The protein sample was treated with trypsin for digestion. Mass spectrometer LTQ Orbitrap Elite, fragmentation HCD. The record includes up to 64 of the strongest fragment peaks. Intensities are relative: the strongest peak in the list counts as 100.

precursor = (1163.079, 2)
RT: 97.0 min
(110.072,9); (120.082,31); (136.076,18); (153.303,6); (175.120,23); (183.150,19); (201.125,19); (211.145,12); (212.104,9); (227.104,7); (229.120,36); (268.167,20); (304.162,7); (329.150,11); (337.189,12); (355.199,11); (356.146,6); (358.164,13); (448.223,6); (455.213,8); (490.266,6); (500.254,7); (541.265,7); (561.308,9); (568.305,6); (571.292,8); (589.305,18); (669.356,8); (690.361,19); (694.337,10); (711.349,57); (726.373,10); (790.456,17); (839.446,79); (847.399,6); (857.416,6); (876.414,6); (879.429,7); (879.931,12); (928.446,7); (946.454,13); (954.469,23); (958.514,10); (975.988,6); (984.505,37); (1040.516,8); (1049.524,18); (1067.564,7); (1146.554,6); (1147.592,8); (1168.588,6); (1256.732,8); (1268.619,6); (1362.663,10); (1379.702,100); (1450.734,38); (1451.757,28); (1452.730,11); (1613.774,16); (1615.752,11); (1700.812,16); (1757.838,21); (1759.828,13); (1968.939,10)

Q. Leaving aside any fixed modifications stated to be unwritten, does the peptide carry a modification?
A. No modification to report.

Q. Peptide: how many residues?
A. 20 residues.

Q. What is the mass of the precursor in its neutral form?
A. Using (m/z − 1.00728) × 2, the mass is 2324.143 Da.

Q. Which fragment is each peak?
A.
175.12 y1 +R
304.16 y2 +E
711.35 y5 +PFY
839.45 y6 +K
954.47 y7 +D
1067.56 y8 +I
1168.59 y9 +T
1379.70 y11 +PN
690.36 y11^2
1450.73 y12 +A
1613.77 y13 +Y
1700.81 y14 +S
1757.84 y15 +G
879.43 y15^2
984.51 y17^2 +PL
229.12 b2 +VE
358.16 b3 +E
455.21 b4 +P
568.31 b5 +L
946.45 b9
1049.52 y8-18
1362.66 y11-17
975.99 y17-17^2
1040.52 y18-17^2
694.34 b7-18
857.42 b8-18
928.45 b9-18
201.13 a2
183.15 int PL-28
211.15 int PL
212.10 int PN
227.10 int EP
268.17 int PLG
355.20 int PLGS
356.15 int EEP
541.27 int PNTID
669.36 int PNTIDK
120.08 F immonium
136.08 Y immonium
879.93 y15^2 13C

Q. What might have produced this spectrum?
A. VEEPLGSYAPNTIDKPFYER, 0.99

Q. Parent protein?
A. Rho GDP-dissociation inhibitor (RDI1, Q5AND4), residues 142 to 161.